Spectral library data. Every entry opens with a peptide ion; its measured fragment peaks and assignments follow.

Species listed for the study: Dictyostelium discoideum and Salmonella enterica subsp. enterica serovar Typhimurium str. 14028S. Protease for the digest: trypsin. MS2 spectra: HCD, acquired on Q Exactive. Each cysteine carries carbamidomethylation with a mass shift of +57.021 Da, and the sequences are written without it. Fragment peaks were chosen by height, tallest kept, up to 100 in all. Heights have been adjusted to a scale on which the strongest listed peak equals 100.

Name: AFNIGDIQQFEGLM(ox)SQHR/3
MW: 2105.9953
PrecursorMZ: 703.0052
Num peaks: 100
101.071 11 Q immonium
110.071 7 H immonium
116.070 3
120.072 3
120.080 100 F immonium
127.086 5
129.065 3
129.102 19
130.086 8
133.060 5
136.075 21
141.102 3
143.117 23
147.112 11
157.133 7
159.091 5
173.128 6
175.119 21 y1
183.112 7
183.148 6
185.128 5
191.117 68 a2
197.128 17
198.086 3
200.138 35
201.123 9
212.102 3
214.153 13
215.138 5
216.097 2
219.112 29 b2
225.122 3
228.133 9
229.117 2
233.163 12
234.122 2
239.111 5
242.148 17
256.201 3
257.122 6
261.157 6
262.117 14
268.129 2
277.118 5
286.138 13 int(IGD)
290.144 2
294.179 6
296.158 3
299.170 10
312.177 9 y2
326.168 14
333.154 34 b3
336.152 7
354.164 20
398.241 3
400.179 6 int(NIGD)
418.244 3 a4
440.234 2 y3
446.238 5 b4
453.233 9
527.267 13 y4
542.255 3
610.300 7 y5-CH4SO
616.279 6 y10-NH3 2+
624.787 3 y10 2+
648.806 3
650.314 17
671.304 5
674.301 9 y5
679.813 5 y11-H2O 2+
680.307 8 y11-NH3 2+
689.323 3
739.355 4
745.365 3 y12 2+
780.408 11 y7-CH4SO
787.374 3
799.392 8
799.883 7
831.384 17 y14 2+
841.002 2
843.381 7
844.405 18 y7
847.394 10
888.420 5
894.419 6
909.450 10 y8-CH4SO
945.448 5
946.458 16
951.442 6
973.445 15 y8
1007.496 7
1013.040 5
1056.518 9 y9-CH4SO
1064.532 9
1120.508 15 y9
1163.581 8
1184.554 6
1220.585 5
1248.553 8
1249.575 5
ID confidence: 0.99

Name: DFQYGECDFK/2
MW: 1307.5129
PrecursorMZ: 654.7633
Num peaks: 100
101.071 31 Q immonium
114.091 1
119.049 9
120.080 24 F immonium
129.065 2
129.102 9 y1-H2O
130.086 4 y1-NH3
133.043 1 C(cam) immonium
136.075 6 Y immonium
147.112 10 y1
160.042 2
173.961 5
174.992 3
175.086 7
175.118 3
178.052 6
187.071 10 int(GE)
196.144 2
197.128 4
210.024 1
211.107 4
214.154 5
217.098 5
229.118 2
234.025 1
235.107 100 a2
245.092 5 b2-H2O
246.123 2
247.107 9
249.991 17
250.999 7
262.118 3
263.102 21 b2
264.134 4 int(QY-CO)
265.014 6
265.106 3
268.002 18
269.009 2
276.006 3
276.064 7 int(CD)
276.133 4 int(FQ)
276.169 2 y2-H2O
280.002 6
280.128 10
282.145 4
283.117 2
292.002 2
292.128 1 int(QY)
294.180 28 y2
306.019 1
310.013 2
326.133 14
336.029 4
337.035 9
344.033 7
344.145 11
347.100 4 int(GEC)
350.134 3 int(YGE)
354.039 8
355.046 32
372.049 7
373.149 3 b3-H2O
387.094 2
390.208 7
391.160 13 b3
395.228 4
396.050 1
397.055 2
409.207 6 y3
415.216 4
422.063 3
423.129 2 int(CDF)
443.212 9
444.116 3
454.072 5
461.165 2
462.127 4 int(GECD)
472.080 15
514.708 11 y8-H2O 2+
569.237 18 y4
581.198 3
592.266 3
609.194 2
625.189 6
645.810 3
679.294 4
680.271 3 y5-H2O
698.281 5 y5
735.237 7
736.231 2
755.300 44 y6
766.329 20
852.393 3
865.398 18
900.339 3
918.362 44 y7
1028.396 4
1029.397 20 y8-NH3
1046.414 5 y8
1067.484 4
ID confidence: 0.99

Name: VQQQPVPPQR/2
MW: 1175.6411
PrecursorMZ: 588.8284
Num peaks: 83
101.071 31 Q immonium
102.055 4
115.389 2
117.066 2
117.102 15
120.080 2
123.713 2
129.057 2
129.066 8
129.103 19
130.086 8
131.081 13
133.043 3
134.044 9
136.075 8
138.129 2
143.118 9
144.104 2
146.092 10
147.112 8
152.081 2
159.076 10
169.133 9 int(PV-CO)
175.119 18 y1
178.053 3
186.123 17
197.128 4 int(PV)
198.123 2
200.103 2
200.139 11 a2
201.124 2
204.133 4
211.108 13 b2-NH3
214.118 30
214.153 2
215.137 3
225.124 3
228.134 38 b2
239.112 9
240.097 14
243.133 3
244.092 2
244.128 3
249.144 4
257.124 26 int(QQ)
259.169 2
275.171 4
287.135 11
339.164 3 b3-NH3
341.182 3
343.160 33
347.203 3 y6 2+
356.191 10 b3
357.183 2
368.157 8
373.220 4
390.233 2
400.223 3 y3
402.231 3
433.211 3
437.251 2
453.233 2
457.744 2
466.262 13
466.749 3 y8-NH3 2+
480.253 4 y4-NH3
484.250 8 b4
497.282 64 y4
500.759 2
530.285 3
532.733 2
545.298 4
596.354 3 y5
693.402 100 y6
705.335 8
776.376 12
785.054 2
821.462 17 y7
889.440 11
932.489 3 y8-NH3
949.518 26 y8
950.510 13
1062.392 3
ID confidence: 0.99

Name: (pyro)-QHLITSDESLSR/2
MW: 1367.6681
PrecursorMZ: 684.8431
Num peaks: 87
110.071 4 H immonium
111.946 2
120.080 10
129.102 2
133.043 3
136.075 6
141.101 3
144.076 14
147.112 1
158.092 2 y1-NH3
166.061 1
169.096 2
173.128 2 int(SL-CO)
175.118 9 y1
178.052 2
199.180 2 int(LI-CO)
201.123 2 int(SL)
204.079 3
210.024 1
215.138 1 int(IT)
221.102 18 a2
227.174 1 int(LI)
232.073 4 b2-NH3
234.122 3
246.123 5
249.097 100 b2
262.118 2
262.150 3 y2
279.145 2
291.144 20
319.139 5
329.127 1
334.186 10 a3
359.026 2
362.181 87 b3
374.214 2
406.171 2
409.220 2
436.254 3
447.270 17 a4
454.263 2
462.267 6 y4
463.222 4
475.263 11 b4
510.265 2
535.323 2
553.333 2
558.302 6 b5-H2O
562.291 4
568.791 3
576.314 3 b5
591.308 16 y5
603.278 3
609.336 2
650.361 2
661.362 3
666.826 2
675.322 1
675.833 5 prec-H2O 2+
706.335 7 y6
708.399 2
732.396 2
750.350 5
791.440 1
793.364 26 y7
819.430 2
850.388 3
876.437 8
877.420 2
880.446 2
881.450 4
894.412 80 y8
913.411 5
951.475 2
952.489 3
963.483 7
989.492 3 y9-H2O
994.459 1
1007.496 38 y9
1032.501 2
1039.519 2
1050.512 24
1081.493 2
1082.506 2
1120.581 16 y10
1136.569 4
1193.595 2
ID confidence: 0.99